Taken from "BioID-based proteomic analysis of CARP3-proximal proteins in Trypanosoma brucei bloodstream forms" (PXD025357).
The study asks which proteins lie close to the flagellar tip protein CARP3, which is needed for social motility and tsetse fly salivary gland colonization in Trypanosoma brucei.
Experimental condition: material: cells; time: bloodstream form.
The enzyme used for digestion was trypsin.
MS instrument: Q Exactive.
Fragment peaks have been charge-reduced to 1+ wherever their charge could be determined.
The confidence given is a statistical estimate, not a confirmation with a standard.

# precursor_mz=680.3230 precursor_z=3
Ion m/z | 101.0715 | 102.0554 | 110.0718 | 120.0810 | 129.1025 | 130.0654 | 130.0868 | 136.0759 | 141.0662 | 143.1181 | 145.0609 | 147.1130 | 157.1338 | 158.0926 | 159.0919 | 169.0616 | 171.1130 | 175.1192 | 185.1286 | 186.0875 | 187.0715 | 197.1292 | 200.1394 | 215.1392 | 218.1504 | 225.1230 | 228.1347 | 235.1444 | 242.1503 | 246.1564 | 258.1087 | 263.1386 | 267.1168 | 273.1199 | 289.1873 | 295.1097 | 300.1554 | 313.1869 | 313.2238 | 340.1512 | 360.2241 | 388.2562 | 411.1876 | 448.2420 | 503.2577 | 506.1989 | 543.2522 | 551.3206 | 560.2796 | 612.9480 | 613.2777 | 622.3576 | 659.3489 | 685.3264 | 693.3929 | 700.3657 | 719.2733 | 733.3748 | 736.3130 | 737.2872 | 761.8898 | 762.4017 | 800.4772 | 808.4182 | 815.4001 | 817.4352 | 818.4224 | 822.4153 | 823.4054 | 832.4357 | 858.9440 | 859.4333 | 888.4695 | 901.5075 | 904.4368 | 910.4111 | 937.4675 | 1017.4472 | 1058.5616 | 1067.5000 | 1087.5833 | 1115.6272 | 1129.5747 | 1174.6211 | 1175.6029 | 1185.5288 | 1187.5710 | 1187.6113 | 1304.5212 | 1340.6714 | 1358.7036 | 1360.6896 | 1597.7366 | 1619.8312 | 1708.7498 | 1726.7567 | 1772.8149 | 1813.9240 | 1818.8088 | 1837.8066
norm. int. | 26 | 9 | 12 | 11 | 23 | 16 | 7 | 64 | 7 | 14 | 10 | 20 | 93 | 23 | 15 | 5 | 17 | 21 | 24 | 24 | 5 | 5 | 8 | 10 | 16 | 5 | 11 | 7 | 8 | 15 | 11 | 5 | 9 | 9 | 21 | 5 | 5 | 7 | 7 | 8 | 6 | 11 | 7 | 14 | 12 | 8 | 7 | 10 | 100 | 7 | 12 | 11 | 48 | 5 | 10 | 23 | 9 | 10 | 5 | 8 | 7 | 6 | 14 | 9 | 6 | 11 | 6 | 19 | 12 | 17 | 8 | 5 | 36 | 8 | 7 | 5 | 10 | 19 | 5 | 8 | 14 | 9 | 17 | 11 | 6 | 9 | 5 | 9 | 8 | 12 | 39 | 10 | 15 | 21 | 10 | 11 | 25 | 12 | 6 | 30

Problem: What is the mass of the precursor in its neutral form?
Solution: 2037.947 Da = 3 × (m/z − 1.00728).

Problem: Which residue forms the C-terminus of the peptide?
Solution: Lysine (K)

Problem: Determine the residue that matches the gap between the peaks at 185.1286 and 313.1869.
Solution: Between the peaks lies a gap of 128.0583, matching glutamine (Q), for which the residue mass is 128.0586.

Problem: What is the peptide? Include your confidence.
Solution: AIQEAGHFTM[Oxidation]EDAAYVAAK [0.99]

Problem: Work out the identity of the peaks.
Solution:
mz,ion
147.1130,y1+
218.1504,y2+
289.1873,y3+
388.2562,y4+
551.3206,y5+
622.3576,y6+
693.3929,y7+
808.4182,y8+
937.4675,y9+
1597.7366,y15+
185.1286,b2+
313.1869,b3+
129.1025,y1-H2O+
130.0868,y1-NH3+
200.1394,y2-H2O+
1708.7498,y16-H2O+
1837.8066,y17-NH3+
736.3130,b14-NH3++
157.1338,a2+
242.1503,VAA internal
258.1087,EAG internal
101.0715,Imm-Q
102.0554,Imm-E
110.0718,Imm-H
120.0810,Imm-F
136.0759,Imm-Y

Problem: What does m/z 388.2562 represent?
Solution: The peak at m/z 388.2562 belongs to y4+, i.e. the last 4 residues (VAAK), charge 1+.

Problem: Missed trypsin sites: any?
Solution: Missed cleavages: none.

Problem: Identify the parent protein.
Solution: propanoyl-CoA C-acyltransferase (Tb08.26A17.500, Q57XD5), residues 189 to 207.

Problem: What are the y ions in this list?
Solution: y1, y2, y3, y4, y5, y6, y7, y8, y9 and y15.